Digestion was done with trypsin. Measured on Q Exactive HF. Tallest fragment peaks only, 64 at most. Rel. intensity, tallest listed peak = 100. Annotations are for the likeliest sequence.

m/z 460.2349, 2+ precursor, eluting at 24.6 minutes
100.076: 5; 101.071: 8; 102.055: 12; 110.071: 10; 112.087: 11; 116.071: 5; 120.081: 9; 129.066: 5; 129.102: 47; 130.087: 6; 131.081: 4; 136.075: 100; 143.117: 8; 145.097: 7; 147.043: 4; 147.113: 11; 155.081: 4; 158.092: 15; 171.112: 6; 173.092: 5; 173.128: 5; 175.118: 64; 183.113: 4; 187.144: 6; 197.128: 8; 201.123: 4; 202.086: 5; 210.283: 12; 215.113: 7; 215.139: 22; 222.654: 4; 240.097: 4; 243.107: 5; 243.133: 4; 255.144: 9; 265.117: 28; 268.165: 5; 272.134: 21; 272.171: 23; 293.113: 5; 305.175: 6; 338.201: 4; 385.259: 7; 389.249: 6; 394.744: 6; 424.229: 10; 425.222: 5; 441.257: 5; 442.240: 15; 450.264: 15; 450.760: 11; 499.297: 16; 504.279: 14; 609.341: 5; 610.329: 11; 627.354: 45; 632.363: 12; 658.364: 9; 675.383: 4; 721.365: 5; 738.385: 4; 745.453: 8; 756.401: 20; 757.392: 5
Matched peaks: immonium Q (101.071) | immonium E (102.055) | immonium R-NH3 (112.087) | immonium Y (136.075) | y1-NH3 (158.092) | y1 (175.118) | internal-QN-CO (215.113) | internal-QN (243.107) | y2-NH3 (255.144) | a2 (265.117) | y2 (272.171) | b2 (293.113) | y3 (385.259) | y4 (499.297) | y5-NH3 (610.329) | y5 (627.354) | y6-H2O (738.385) | y6 (756.401)
Peptide: YEQNLPR (0.99)
Chemical formula: C40H62N12O13 | Precursor error: -0.7 ppm | Matched intensity: 50% | Bond coverage: 6 of 6 | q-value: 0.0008 | Stretches of unproven order: none